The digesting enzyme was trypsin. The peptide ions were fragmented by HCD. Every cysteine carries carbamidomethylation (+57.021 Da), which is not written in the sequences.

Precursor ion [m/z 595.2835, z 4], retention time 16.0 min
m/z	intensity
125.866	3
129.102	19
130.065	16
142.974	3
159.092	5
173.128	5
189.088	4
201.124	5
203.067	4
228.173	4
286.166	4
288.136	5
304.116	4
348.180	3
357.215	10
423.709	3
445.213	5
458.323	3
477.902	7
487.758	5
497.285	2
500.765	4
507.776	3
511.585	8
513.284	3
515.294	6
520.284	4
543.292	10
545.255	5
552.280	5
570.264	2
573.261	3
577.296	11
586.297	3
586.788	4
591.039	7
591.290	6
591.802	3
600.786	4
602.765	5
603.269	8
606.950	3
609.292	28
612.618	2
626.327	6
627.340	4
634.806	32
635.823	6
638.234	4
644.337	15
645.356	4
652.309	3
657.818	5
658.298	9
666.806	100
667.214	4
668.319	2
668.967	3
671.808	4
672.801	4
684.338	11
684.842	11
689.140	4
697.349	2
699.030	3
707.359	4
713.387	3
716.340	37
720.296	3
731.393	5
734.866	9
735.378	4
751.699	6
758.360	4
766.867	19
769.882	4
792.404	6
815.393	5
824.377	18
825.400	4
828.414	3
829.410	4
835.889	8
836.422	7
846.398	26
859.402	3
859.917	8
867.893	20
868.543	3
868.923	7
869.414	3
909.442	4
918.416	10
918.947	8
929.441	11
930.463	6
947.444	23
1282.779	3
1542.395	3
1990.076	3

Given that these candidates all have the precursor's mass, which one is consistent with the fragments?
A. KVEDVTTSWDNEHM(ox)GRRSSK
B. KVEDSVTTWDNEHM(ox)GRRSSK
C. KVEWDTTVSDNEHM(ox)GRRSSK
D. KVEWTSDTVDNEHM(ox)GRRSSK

D

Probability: 0.99
Annotation: 129.102 = y1-H2O+; 159.092 = W immonium; 173.128 = internal TV-CO; 189.088 = internal TS; 201.124 = internal TV; 203.067 = internal SD; 228.173 = b2+; 288.136 = internal WT; 304.116 = internal TSD; 357.215 = b3+; 423.709 = b7++; 477.902 = y12+++; 487.758 = y8++; 511.585 = y13+++; 515.294 = a4+; 543.292 = b4+; 552.280 = y9++; 577.296 = y10-CH4SO++; 600.786 = y10-NH3++; 609.292 = y10++; 612.618 = y16+++; 626.327 = b5-H2O+; 634.806 = y11-CH4SO++; 644.337 = b5+; 658.298 = y11-NH3++; 666.806 = y11++; 684.338 = y12-CH4SO++; 684.842 = y12-CH4SO++ M+1; 716.340 = y12++; 734.866 = y13-CH4SO++; 758.360 = y13-NH3++; 766.867 = y13++; 824.377 = y14++; 835.889 = y15-CH4SO++; 846.398 = b7+; 867.893 = y15++; 918.416 = y16++; 929.441 = b8-H2O+; 947.444 = b8+